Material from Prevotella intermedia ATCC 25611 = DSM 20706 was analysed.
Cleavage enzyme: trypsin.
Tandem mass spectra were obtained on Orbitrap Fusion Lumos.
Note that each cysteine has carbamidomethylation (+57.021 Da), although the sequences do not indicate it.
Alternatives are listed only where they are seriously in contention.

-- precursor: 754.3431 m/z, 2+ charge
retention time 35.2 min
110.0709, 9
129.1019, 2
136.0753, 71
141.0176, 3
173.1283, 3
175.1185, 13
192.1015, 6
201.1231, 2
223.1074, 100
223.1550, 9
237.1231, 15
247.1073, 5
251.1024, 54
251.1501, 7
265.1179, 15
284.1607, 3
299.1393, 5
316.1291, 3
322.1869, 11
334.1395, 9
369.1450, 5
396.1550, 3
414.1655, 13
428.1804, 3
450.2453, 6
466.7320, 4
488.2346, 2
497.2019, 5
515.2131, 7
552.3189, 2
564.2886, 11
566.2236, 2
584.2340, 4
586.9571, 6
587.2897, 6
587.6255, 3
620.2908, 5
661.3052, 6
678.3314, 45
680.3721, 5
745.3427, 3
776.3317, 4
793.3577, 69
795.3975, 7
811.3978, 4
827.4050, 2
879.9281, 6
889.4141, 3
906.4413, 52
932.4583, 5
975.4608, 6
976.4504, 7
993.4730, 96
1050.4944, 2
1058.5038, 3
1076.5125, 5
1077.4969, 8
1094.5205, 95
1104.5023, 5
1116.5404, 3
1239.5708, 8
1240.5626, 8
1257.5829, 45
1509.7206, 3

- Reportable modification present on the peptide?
  No.

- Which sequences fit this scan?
    SYYTSLDNNQFR | very high, 99%

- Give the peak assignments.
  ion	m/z
immonium Y	136.0753
internal SL-CO	173.1283
y1+	175.1185
internal SL	201.1231
a2+	223.1074
internal YT-CO	237.1231
internal YT-H2O	247.1073
b2+	251.1024
internal YT	265.1179
y2+	322.1869
b3-H2O+	396.1550
b3+	414.1655
internal YYT	428.1804
y3+	450.2453
y8-H2O++	488.2346
b4-H2O+	497.2019
b4+	515.2131
y4+	564.2886
b5-H2O+	584.2340
y10-H2O++	620.2908
y5-NH3+	661.3052
y5+	678.3314
precursor-H2O++	745.3427
y6-NH3+	776.3317
y6+	793.3577
y7-NH3+	889.4141
y7+	906.4413
y8-H2O+	975.4608
y8-NH3+	976.4504
y8+	993.4730
y9-H2O+	1076.5125
y9-NH3+	1077.4969
y9+	1094.5205
y10-H2O+	1239.5708
y10-NH3+	1240.5626
y10+	1257.5829

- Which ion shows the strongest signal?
  For m/z 223.1074, the assignment is a2+: the first 2 residues (SY), charge 1+, minus CO.

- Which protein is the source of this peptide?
  M16 family peptidase (PIOMA14_I_1991, A0A0S3UM04), residues 432 to 443; the same sequence is also encoded elsewhere (other genes: 6).